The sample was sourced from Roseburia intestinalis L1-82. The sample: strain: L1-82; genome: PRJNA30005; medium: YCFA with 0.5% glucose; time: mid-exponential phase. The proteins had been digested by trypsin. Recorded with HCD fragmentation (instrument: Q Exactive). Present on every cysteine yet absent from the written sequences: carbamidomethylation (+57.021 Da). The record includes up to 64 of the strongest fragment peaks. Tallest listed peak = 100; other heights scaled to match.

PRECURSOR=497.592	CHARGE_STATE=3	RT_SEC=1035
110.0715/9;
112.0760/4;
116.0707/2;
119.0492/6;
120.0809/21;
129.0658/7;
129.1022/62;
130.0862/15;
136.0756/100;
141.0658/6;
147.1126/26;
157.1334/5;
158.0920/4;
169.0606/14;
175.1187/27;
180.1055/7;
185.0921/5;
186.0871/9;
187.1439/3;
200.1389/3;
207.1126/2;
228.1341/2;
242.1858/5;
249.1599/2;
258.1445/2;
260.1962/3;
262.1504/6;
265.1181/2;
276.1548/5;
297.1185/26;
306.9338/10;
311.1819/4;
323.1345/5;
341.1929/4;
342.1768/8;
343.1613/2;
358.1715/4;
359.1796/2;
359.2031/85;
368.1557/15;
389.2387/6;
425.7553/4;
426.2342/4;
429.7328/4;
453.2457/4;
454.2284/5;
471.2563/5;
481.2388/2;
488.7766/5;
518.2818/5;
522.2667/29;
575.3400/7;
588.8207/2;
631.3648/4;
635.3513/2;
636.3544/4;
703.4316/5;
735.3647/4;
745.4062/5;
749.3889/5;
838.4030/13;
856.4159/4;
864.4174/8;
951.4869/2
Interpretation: EGQALKDNLYPSR (confidence 99%)
Formula: C64H103N19O22; Calculated mass: 1489.7525 Da; Share of listed intensity explained: 60%; Bonds covered: 8 of 12; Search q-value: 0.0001; Neutral mass: 1489.754 Da; Order not fixed by the main ion series: E1-Q3, A4-K6
Labelled peaks: 136.0756 is immonium Y, 359.2031 is y3, 522.2667 is y4, 175.1187 is y1, 297.1185 is b3-H2O, 368.1557 is b4-H2O, 169.0606 is b2-H2O, 838.4030 is b8-H2O, 186.0871 is internal GQ, 342.1768 is y3-NH3, 864.4174 is y7, 180.1055 is y3 2+, 262.1504 is y2, 242.1858 is internal LK, 749.3889 is y6, 185.0921 is internal PS, 471.2563 is internal LKDN, 358.1715 is internal KDN, 856.4159 is b8, 341.1929 is y3-H2O, 158.0920 is y1-NH3, 200.1389 is internal NL-CO, 228.1341 is internal NL, 588.8207 is y10 2+, 635.3513 is y5, 951.4869 is b9-H2O, 343.1613 is internal DNL, 481.2388 is b5-H2O
Looks chimeric with: M[Oxidation]TNLELEK, 2+, precursor 497.25. Ions: 147.1126 is y1, 276.1548 is y2, 389.2387 is y3, 518.2818 is y4, 631.3648 is y5, 745.4062 is y6